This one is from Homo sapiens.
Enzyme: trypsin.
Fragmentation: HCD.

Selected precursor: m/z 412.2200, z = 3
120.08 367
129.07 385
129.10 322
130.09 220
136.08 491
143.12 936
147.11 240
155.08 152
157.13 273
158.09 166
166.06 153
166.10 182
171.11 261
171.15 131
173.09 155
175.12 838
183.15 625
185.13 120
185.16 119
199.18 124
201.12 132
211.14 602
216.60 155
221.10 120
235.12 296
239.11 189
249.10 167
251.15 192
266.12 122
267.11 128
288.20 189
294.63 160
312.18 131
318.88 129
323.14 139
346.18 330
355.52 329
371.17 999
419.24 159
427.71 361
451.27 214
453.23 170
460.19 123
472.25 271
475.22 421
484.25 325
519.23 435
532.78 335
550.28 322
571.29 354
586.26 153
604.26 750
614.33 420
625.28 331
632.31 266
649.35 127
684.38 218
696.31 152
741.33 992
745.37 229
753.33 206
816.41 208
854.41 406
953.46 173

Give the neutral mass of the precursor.
Result 1233.638 Da; calc: (m/z − 1.00728) × 3.

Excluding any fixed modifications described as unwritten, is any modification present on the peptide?
Yes. Modification entry: deamidation on Q7.

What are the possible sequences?
AVPLIHQ(+0.98)EGNR (99%)

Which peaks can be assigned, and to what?
371.17 y6++ | 741.33 y6 | 143.12 a2 | 175.12 y1 | 604.26 y5 | 475.22 y4 | 854.41 y7 | 427.71 y7++ | 532.78 y9++ | 346.18 y3 | 355.52 y9+++ | 484.25 y8++ | 171.11 b2 | 158.09 y1-NH3